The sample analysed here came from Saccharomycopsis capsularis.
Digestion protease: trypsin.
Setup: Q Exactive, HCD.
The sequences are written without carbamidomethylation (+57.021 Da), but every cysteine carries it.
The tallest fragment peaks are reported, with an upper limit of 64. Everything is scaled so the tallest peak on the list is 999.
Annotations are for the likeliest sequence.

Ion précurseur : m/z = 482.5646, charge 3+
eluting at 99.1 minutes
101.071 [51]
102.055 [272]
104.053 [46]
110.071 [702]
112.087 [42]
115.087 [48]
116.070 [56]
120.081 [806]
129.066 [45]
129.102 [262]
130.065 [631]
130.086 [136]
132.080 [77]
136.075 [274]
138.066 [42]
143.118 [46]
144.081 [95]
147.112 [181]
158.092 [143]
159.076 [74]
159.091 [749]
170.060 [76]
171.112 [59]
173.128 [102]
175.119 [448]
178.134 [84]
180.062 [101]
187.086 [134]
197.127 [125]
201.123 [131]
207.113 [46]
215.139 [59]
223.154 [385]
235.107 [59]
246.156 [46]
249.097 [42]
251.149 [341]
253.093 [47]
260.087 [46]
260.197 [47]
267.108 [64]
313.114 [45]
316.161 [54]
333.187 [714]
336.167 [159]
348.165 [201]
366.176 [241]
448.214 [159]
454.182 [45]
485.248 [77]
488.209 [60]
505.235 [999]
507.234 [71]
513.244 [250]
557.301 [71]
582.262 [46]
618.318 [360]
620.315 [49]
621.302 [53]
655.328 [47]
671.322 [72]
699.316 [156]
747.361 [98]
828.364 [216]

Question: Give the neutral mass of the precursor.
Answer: 1444.672 Da; that is (m/z − 1.00728) times 3.

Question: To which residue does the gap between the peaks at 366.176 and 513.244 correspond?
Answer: Here the gap is 147.068, a match for phenylalanine (F) with its residue mass of 147.068.

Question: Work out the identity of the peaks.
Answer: y1 (175.119); y2 (246.156); y3 (333.187); y4 (448.214); y5 (505.235); y6 (618.318); y7 (747.361); b2 (251.149); b3 (366.176); b4 (513.244); b5 (699.316); b6 (828.364); y1-NH3 (158.092); y3-NH3 (316.161); y5-NH3 (488.209); b3-H2O (348.165); a2 (223.154); a4 (485.248); internal LG-CO (143.118); internal SA (159.076); internal LG (171.112); internal GDS (260.087); E immonium (102.055); H immonium (110.071); R-NH3 immonium (112.087); F immonium (120.081); W immonium (159.091)

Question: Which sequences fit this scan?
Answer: HIDFWELGDSAR 99%

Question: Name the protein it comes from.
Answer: Alpha-mannosidase (DASC09_052720, A0AAV5QSU6, Saccharomycopsis crataegensis), residues 227 to 238.